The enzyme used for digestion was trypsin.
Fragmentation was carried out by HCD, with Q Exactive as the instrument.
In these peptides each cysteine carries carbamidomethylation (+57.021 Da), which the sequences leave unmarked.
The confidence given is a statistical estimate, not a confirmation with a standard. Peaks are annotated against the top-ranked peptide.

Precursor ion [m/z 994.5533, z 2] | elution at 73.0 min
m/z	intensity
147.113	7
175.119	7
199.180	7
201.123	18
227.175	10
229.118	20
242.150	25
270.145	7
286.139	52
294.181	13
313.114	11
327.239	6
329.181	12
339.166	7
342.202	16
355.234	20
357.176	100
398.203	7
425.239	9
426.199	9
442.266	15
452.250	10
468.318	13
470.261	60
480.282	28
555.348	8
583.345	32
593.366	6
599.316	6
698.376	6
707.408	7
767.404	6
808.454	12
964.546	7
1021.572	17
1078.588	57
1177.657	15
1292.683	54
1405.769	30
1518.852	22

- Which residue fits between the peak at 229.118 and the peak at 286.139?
  The gap is 57.021, which matches glycine (G), residue mass 57.021.

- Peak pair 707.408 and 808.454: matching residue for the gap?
  A residue mass of 101.048, that of threonine (T), matches the observed gap of 101.046.

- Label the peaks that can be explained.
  {"y1 +K": 147.113, "y2 +F": 294.181, "y4 +SV": 480.282, "y5 +I": 593.366, "y6 +N": 707.408, "y7 +T": 808.454, "y9 +GV": 964.546, "y10 +G": 1021.572, "y11 +G": 1078.588, "y12 +V": 1177.657, "y13 +D": 1292.683, "y14 +I": 1405.769, "y15 +L": 1518.852, "b2 +DI": 229.118, "b3 +G": 286.139, "b4 +A": 357.176, "b5 +I": 470.261, "b6 +L": 583.345, "b4-H2O": 339.166, "b5-H2O": 452.250, "a2": 201.123, "a4": 329.181, "a5": 442.266, "a6": 555.348, "int. IL-CO": 199.180, "int. IL": 227.175, "int. IGA": 242.150, "int. LID": 342.202, "int. IGAI": 355.234}

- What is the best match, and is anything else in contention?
  DIGAILIDVGGGVTNISVFK (0.90)

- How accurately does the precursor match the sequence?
  From the calculated m/z, 994.5568, an error of -3.5 ppm follows.

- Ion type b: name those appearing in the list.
  b2, b3, b4, b5 and b6.

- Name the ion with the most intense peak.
  The ion b4 gives the peak at m/z 357.176; it corresponds to the first 4 residues (DIGA), charge 1+.